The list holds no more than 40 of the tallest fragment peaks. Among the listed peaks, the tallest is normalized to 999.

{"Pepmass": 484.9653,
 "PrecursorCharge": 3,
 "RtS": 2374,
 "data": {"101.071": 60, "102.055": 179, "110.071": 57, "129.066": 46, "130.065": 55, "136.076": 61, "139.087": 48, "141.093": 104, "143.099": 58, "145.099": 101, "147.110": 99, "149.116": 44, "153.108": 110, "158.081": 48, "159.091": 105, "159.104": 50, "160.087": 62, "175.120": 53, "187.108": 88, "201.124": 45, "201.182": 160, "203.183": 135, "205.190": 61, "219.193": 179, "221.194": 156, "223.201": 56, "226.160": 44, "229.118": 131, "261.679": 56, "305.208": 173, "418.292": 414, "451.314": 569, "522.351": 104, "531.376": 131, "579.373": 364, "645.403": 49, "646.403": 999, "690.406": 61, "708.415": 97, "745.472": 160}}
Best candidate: [iTRAQ8plex]-LLDVEGAK[iTRAQ8plex]
Estimated probability: 0.99
Chemical formula: C51[13C]14H113N15[15N]2O19 | Observed mass: 1451.874 Da
What each peak is:
| m/z | ion |
|---|---|
| 451.314 | y1 |
| 226.160 | y1++ |
| 522.351 | y2 |
| 261.679 | y2++ |
| 579.373 | y3 |
| 708.415 | y4 |
| 418.292 | b1 |
| 531.376 | b2 |
| 646.403 | b3 |
| 745.472 | b4 |
| 690.406 | y4-H2O |
| 101.071 | GA-CO internal |
| 129.066 | GA internal |
| 201.124 | LD-CO internal |
| 229.118 | LD internal |
| 102.055 | immonium E |
| 305.208 | cleaved tag |

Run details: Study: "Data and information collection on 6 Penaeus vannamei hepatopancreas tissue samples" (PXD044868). Organism of origin: Penaeus vannamei. The sample: material: hepatopancreas; treatment: white spot syndrome virus infection; time: 12 h post infection. The proteins underwent trypsin digestion. MS used: Q Exactive HF.